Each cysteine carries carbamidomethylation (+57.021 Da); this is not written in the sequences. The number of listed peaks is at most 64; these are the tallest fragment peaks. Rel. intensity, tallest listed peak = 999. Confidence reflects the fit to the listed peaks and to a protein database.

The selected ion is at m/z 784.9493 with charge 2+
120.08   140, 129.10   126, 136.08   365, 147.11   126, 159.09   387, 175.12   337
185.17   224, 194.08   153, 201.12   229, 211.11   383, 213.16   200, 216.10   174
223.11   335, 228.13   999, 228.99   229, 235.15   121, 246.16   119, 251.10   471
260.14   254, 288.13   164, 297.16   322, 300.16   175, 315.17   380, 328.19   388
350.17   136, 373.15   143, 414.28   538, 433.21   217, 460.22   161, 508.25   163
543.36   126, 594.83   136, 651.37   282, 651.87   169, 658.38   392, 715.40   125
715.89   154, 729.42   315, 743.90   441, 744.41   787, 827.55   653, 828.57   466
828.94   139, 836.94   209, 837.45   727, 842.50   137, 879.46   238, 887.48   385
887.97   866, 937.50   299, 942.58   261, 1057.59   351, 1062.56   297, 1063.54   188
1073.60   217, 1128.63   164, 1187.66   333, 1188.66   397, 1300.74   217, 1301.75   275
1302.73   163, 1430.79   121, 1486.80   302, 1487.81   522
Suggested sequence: VLDLASQIAPDLSVK
Reliability: probable
Modifications: none
Chemical formula: C70H121N17O23
Calculated monoisotopic mass: 1567.8821 Da
Mass error: +1.2 ppm
Explained intensity: 13%
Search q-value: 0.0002
Peak labels:
147.11,y1
658.38,y6
729.42,y7
842.50,y8
1057.59,y10
1128.63,y11
213.16,b2
328.19,b3
129.10,y1-H2O
185.17,a2

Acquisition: Sample details: organism: Metallosphaera javensis; material: whole cells; treatment: none (host monoculture). Protein digestion was performed with trypsin. Measured on Orbitrap Exploris 480 (HCD).